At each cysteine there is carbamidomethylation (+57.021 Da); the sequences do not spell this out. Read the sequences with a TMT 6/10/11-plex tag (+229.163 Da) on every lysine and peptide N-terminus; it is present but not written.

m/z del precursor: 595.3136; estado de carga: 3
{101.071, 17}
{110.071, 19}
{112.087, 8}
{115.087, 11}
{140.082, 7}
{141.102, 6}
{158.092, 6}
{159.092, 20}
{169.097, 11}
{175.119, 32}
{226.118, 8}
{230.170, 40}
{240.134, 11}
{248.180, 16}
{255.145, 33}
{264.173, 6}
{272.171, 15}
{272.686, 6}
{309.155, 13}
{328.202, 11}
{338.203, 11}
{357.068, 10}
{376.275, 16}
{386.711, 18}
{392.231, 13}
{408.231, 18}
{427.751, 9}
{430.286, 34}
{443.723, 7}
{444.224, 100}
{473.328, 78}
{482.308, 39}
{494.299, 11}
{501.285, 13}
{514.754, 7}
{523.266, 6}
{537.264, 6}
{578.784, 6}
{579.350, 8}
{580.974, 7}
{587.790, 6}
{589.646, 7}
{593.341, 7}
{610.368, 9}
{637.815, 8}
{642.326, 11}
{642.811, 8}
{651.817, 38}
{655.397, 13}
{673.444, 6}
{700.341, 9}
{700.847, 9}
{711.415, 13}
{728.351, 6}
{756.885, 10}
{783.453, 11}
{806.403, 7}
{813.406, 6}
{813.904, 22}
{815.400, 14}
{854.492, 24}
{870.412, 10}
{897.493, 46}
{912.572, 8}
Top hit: VGDRDDWTQPLPR, 0.99
PTMs: only the fixed ones | Molecular formula: C75[13C]4H123N22[15N]O24 | Theoretical neutral mass: 1782.9216 Da | Mass error: -1.5 ppm | Explained intensity: 53% | Bonds covered: 10 of 12 | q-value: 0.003 | From protein: RNA helicase (A0A2H4DJZ2) | Residues whose order the peaks leave open: G2-D3, R4-D5
Assigned peaks: 101.071 -> imm(Q); 112.087 -> imm(R-NH3); 158.092 -> y1-NH3; 159.092 -> imm(W); 175.119 -> y1; 226.118 -> QP internal; 230.170 -> intact tag; 255.145 -> y2-NH3; 272.171 -> y2; 386.711 -> b5^2; 444.224 -> b6^2; 482.308 -> y4; 501.285 -> b3; 537.264 -> b7^2; 578.784 -> b8-H2O^2; 587.790 -> b8^2; 593.341 -> y5-NH3; 610.368 -> y5; 642.326 -> y10^2; 642.811 -> b9-H2O^2; 651.817 -> b9^2; 700.341 -> b10^2; 700.847 -> b10^2 iso1; 711.415 -> y6; 728.351 -> y12^2; 756.885 -> b11^2; 870.412 -> b6-NH3; 897.493 -> y7

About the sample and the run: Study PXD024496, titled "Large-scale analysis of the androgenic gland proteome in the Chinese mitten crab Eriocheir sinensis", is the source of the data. Taxonomy: Eriocheir sinensis. Sample conditions: material: androgenic gland. The proteins underwent trypsin digestion. Fragmentation was carried out by HCD, with Q Exactive HF as the instrument.